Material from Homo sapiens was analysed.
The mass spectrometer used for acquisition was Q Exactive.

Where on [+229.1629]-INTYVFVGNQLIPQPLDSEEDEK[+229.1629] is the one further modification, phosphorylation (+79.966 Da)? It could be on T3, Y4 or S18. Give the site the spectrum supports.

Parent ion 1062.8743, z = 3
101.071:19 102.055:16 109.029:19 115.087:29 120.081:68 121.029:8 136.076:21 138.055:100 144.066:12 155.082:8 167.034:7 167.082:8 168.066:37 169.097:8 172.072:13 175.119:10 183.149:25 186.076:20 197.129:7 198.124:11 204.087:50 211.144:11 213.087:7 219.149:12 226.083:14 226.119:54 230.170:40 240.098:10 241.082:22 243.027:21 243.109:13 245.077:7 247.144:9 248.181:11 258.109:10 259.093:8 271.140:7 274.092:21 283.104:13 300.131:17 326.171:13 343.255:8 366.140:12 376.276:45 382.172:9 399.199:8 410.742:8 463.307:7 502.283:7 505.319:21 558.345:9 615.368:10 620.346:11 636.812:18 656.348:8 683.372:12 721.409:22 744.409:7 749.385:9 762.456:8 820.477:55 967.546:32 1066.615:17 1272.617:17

The modification resides on S18; written in full, [+229.1629]-INTYVFVGNQLIPQPLDS[+79.9663]EEDEK[+229.1629]. Compatible with b4 at 721.409, b5 at 820.477 and b6 at 967.546: S18. Not compatible: Y4. Take b4 at 721.409, b5 at 820.477 and b6 at 967.546: this evidence fits S18 and not T3.

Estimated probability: 0.99
Annotated peaks:
m/z 376.276: y1
m/z 505.319: y2
m/z 620.346: y3
m/z 749.385: y4
m/z 343.255: b1
m/z 558.345: b3
m/z 721.409: b4
m/z 820.477: b5
m/z 967.546: b6
m/z 1066.615: b7
m/z 1272.617: y9-H3PO4
m/z 636.812: y9-H3PO4++
m/z 271.140: int VGN
m/z 300.131: int GNQ
m/z 326.171: int PLD
m/z 399.199: int VGNQ
m/z 101.071: imm Q
m/z 102.055: imm E
m/z 120.081: imm F
m/z 136.076: imm Y
m/z 230.170: intact tag